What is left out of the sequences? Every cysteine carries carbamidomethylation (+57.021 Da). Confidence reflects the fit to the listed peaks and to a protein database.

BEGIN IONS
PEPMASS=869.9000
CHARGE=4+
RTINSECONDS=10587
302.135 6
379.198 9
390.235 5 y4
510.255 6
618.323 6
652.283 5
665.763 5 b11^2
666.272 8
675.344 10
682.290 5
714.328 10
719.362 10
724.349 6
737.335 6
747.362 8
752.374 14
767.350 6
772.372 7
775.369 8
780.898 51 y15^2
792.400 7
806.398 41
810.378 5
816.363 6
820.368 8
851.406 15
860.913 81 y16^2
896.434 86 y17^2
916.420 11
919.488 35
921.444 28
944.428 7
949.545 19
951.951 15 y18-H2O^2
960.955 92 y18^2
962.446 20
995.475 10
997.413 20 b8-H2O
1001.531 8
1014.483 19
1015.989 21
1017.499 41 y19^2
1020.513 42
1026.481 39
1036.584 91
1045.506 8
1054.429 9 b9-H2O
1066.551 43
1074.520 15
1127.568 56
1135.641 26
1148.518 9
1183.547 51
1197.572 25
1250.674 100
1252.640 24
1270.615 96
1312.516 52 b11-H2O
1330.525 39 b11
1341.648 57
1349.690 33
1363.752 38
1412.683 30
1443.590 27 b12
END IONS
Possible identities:
* EQFDEHTQGEELLEACGGSEEIRDEVVAATK	0.90
Mods: only the fixed ones; Elemental formula: C144H226N40O58S; Calculated monoisotopic mass: 3475.5685 Da; Error: +0.7 ppm; Cleavages seen: 7 of 30; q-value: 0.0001; Source protein: Nucleolar protein 56 (BN1205_004330, B9PPQ9); Protein's organism: Toxoplasma gondii; Observed mass: 3475.571 Da
Likely interfering peptide: TEAALDVSTYNVALLR [z=2] - b3 = 302.135, y8 = 949.545, y9 = 1036.584, y10 = 1135.641, y11 = 1250.674, y12 = 1363.752

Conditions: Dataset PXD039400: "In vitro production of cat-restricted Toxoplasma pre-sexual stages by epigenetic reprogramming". Species listed for the study: Homo sapiens and Toxoplasma gondii RH. Sample conditions: strain: RH AP2XII-1 mAID / AP2XI-2 mAID; material: infected human foreskin fibroblast cells; genotype: AP2XII-1 and AP2XI-2 conditional double knockdown (auxin-inducible degron); treatment: indole-3-acetic acid (AP2 depletion); time: 48 h; medium: DMEM with 10% fetal bovine serum. Protein cleavage by trypsin. The instrument was Q Exactive HF.